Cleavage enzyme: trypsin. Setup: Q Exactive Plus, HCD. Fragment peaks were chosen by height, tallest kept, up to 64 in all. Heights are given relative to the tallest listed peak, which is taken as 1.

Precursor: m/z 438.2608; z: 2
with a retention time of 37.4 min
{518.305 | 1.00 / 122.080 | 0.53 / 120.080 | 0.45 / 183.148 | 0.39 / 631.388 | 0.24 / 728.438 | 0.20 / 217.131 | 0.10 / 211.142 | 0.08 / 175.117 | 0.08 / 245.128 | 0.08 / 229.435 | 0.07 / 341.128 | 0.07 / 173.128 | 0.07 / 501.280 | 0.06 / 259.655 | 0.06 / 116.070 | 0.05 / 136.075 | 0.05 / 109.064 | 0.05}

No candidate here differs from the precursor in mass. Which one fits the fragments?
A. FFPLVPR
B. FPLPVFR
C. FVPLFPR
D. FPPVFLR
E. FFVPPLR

FPLPVFR, candidate B. Totals of matched b and y ions: 2 for A, 6 for B, 2 for C, 4 for D and 2 for E.

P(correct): 0.99
Annotated peaks: 175.117 [y(1)]; 518.305 [y(4)]; 259.655 [y(4) 2+]; 631.388 [y(5)]; 728.438 [y(6)]; 245.128 [b(2)]; 501.280 [y(4)-NH3]; 217.131 [a(2)]; 183.148 [int(PL-CO)]; 211.142 [int(PL)]; 120.080 [Imm-F]